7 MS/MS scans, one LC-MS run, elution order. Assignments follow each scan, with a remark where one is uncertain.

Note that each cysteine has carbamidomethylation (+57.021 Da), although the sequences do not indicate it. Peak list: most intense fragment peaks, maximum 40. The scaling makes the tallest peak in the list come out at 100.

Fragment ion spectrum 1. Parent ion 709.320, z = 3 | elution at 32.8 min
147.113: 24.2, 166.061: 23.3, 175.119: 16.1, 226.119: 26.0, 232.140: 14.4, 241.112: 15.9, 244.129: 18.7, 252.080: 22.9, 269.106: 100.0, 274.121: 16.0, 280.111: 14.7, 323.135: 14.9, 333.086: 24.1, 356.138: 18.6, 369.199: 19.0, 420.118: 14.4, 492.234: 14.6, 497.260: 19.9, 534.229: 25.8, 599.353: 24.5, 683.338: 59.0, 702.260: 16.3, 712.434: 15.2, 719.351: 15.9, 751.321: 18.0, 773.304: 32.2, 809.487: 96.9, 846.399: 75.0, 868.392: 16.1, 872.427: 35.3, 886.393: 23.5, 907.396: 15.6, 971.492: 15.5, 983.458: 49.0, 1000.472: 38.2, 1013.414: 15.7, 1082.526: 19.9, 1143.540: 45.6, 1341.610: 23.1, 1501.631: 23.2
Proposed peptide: MHSVGICGSDVHYWQHGR [0.99]
Intensity explained: 50% | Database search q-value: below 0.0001
Annotation: 269.11 b2+, 846.40 y6+, 683.34 y5+, 983.46 y7+, 226.12 int. SVG-H2O, 1501.63 y12+, 1341.61 y11+, 1082.53 y8+, 497.26 y4+, 369.20 y3+, 244.13 int. SVG, 356.14 b3+, 751.32 y12++, 175.12 y1+, 274.12 int. IC, 241.11 a2+, 492.23 y7++, 420.12 int. CGSD, 232.14 y2+

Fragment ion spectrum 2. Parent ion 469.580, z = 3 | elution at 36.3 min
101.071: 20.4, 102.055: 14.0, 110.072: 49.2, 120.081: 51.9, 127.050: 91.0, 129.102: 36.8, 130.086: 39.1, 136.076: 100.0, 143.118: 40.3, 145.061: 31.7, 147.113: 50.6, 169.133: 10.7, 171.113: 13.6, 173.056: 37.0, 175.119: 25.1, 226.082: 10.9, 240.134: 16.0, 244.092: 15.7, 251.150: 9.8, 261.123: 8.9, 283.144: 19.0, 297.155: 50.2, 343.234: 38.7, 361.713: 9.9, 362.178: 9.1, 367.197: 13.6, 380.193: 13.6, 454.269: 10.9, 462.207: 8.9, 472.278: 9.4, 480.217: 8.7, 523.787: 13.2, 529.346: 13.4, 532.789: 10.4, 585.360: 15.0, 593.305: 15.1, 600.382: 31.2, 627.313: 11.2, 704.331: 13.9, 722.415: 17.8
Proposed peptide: GDGLENVHLEPVK [0.99]
Intensity explained: 40% | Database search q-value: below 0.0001
Annotation: 147.11 y1+, 110.07 imm H, 130.09 y1-NH3+, 343.23 y3+, 173.06 b2+, 129.10 y1-H2O+, 145.06 a2+, 722.42 y6+, 585.36 y5+, 102.06 imm E, 380.19 int. HLE, 523.79 y9-H2O++, 454.27 y4-H2O+, 532.79 y9++, 361.71 y6++, 472.28 y4+, 480.22 int. ENVH

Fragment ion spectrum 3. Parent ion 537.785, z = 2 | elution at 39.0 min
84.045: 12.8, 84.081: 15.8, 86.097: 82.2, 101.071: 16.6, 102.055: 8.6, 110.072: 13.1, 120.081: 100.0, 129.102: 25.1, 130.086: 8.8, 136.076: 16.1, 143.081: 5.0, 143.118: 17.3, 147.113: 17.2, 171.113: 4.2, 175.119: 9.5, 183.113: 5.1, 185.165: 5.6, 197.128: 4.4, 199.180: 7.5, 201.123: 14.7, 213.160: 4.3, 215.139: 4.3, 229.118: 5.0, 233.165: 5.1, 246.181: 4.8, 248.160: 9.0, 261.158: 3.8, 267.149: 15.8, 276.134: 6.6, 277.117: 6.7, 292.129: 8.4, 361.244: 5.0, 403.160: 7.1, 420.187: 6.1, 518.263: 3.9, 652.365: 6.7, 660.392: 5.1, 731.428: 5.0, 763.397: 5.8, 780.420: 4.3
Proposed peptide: FFQYQITK [0.99]
Intensity explained: 72% | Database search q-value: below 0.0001
Annotation: 120.08 imm F, 86.10 imm L/I, 129.10 y1-H2O+, 147.11 y1+, 101.07 imm Q, 136.08 imm Y, 267.15 a2+, 84.08 imm K-NH3, 84.05 imm Q-NH3, 248.16 y2+, 130.09 y1-NH3+, 292.13 int. QY, 652.37 y5+, 276.13 int. FQ, 420.19 int. QYQ, 763.40 y6-NH3+, 361.24 y3+, 197.13 int. IT-H2O, 780.42 y6+, 215.14 int. IT

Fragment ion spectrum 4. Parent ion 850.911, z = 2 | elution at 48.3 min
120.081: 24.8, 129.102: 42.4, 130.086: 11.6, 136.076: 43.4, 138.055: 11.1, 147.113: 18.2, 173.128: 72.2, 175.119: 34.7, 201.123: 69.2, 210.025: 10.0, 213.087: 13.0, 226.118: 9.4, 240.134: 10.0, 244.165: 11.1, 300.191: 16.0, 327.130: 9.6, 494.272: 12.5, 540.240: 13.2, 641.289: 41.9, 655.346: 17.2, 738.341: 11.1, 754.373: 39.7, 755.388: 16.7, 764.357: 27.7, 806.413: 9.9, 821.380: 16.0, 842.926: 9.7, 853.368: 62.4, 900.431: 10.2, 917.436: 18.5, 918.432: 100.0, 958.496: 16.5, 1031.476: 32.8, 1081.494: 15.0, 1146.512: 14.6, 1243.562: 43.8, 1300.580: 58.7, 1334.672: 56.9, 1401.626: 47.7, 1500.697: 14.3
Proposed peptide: SIVTGPDNYITSYDR [0.99]
Intensity explained: 52% | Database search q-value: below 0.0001
Annotation: 173.13 a2+, 201.12 b2+, 1300.58 y11+, 1401.63 y12+, 1243.56 y10+, 136.08 imm Y, 641.29 y5+, 754.37 y6+, 175.12 y1+, 1031.48 y8+, 917.44 y7+, 300.19 b3+, 1146.51 y9+, 1500.70 y13+, 540.24 y4+, 213.09 int. PD, 327.13 int. PDN

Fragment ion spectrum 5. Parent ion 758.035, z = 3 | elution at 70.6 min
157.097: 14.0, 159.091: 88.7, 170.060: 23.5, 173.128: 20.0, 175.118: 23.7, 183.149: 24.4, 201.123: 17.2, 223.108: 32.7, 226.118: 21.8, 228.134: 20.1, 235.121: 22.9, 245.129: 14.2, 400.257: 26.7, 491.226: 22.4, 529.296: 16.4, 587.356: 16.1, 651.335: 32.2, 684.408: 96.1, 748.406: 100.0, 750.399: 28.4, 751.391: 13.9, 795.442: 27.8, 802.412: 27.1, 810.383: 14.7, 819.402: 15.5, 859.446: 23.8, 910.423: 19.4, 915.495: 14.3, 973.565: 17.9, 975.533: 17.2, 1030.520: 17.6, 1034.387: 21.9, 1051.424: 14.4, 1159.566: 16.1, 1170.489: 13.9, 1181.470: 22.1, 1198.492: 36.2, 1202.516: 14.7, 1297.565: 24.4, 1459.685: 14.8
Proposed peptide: WGEDPHSQGGFVVQPPM[Oxidation]LFK [0.60] / none of these [0.40]
Annotation: 748.41 y6+, 684.41 y6-CH4SO+, 159.09 imm W, 1198.49 b11+, 1297.57 b12+, 859.45 y7-NH3+, 1181.47 b11-NH3+, 1034.39 b10-NH3+, 975.53 y8+, 529.30 y9-NH3++, 587.36 y5-CH4SO+, 1051.42 b10+, 1170.49 a11+

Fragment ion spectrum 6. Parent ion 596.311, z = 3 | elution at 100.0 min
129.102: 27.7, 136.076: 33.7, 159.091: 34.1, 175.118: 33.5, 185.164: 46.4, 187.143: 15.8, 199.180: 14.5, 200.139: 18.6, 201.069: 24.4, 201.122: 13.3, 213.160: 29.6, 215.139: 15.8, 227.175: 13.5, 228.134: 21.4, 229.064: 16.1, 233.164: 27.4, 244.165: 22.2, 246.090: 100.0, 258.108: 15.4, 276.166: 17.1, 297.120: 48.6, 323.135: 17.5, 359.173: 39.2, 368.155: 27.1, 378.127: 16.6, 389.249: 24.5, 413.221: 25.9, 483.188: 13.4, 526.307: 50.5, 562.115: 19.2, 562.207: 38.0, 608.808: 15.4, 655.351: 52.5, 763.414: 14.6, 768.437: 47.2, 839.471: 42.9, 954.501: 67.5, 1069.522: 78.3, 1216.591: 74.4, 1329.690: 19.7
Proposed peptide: MNLVLFDDALEHLTR [0.99]
Intensity explained: 63% | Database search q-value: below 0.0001
Annotation: 246.09 b2+, 1069.52 y9+, 1216.59 y10+, 954.50 y8+, 655.35 y5+, 526.31 y4+, 768.44 y6+, 185.16 int. LV-CO, 839.47 y7+, 359.17 b3+, 175.12 y1+, 213.16 int. LV, 389.25 y3+, 228.13 int. NL, 200.14 int. NL-CO, 276.17 y2+, 378.13 int. FDD, 229.06 b2-NH3+, 187.14 int. LT-CO, 215.14 int. LT

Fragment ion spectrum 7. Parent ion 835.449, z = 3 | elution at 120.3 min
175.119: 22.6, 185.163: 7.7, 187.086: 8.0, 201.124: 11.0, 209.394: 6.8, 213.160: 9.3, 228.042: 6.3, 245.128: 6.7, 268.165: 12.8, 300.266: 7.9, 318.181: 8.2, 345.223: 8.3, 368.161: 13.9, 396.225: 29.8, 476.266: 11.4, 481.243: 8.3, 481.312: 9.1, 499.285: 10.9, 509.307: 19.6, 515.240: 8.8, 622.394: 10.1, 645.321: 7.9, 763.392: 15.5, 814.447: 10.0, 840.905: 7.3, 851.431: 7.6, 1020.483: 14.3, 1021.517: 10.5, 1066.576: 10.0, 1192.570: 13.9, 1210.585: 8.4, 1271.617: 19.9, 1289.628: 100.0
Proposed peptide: YGFLLPAVQIIPTAQETWMAVR [0.90]
Intensity explained: 68% | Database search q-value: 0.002
Annotation: 1289.63 y11+, 396.23 int. PAVQ, 175.12 y1+, 1271.62 y11-H2O+, 509.31 int. PAVQI, 763.39 y6+, 1020.48 y8+, 1192.57 y10+, 368.16 b3+, 268.17 int. PAV, 476.27 y4+, 622.39 int. PAVQII, 481.24 b4+, 345.22 y3+, 318.18 int. GFL, 645.32 y11++

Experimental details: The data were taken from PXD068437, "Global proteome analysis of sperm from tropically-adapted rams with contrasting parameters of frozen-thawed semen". The sample comes from Ovis aries. Experimental condition: strain: hair sheep. The proteins underwent trypsin digestion. Instrument = Q Exactive Plus.